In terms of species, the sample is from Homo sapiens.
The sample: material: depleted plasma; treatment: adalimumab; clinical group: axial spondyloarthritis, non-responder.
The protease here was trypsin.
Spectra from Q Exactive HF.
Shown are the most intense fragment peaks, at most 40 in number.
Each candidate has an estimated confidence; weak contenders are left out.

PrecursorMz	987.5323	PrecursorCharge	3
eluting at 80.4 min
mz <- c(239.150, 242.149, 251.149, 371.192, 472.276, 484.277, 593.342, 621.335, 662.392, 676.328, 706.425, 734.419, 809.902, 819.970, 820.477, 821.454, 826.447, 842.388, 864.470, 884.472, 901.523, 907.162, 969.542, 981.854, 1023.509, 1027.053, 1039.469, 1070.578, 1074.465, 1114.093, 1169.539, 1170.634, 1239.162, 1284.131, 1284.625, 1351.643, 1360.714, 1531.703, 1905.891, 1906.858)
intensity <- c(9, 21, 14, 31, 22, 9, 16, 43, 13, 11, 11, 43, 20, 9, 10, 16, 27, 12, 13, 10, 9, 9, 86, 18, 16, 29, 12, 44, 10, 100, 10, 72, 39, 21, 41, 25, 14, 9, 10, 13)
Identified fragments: y14^2 = 819.970 | y17^2 +GLE = 969.542 | y18^2 +N(+0.98) = 1027.053 | y19^2 +S = 1070.578 | y20^2 +S = 1114.093 | y21^2 +L = 1170.634 | y22^2 +H = 1239.162 | b2 +LQ = 242.149 | b3 +E = 371.192 | b4 +L = 484.277 | b5 +H = 621.335 | b6 +L = 734.419 | b7 +S = 821.454 | b9 +SN(+0.98) = 1023.509 | a5 = 593.342 | a6 = 706.425 | precursor-NH3^3 = 981.854 | LH internal = 251.149 | y14^2 isotope = 820.477
Top candidate: LQELHLSSN(+0.98)GLESLSPEFLRPVPQLR (prob. 0.90)
Mods: deamidation on N9 | Formula: C132H214N36O41 | Error: -0.6 ppm | Share of listed intensity explained: 66% | Bonds covered: 9 of 25 | Protein match: Leucine-rich alpha-2-glycoprotein (LRG1, P02750) | Organism: Homo sapiens | Neutral mass: 2959.575 Da | Stretches of unproven order: L1-Q2, G10-E12, S13-R26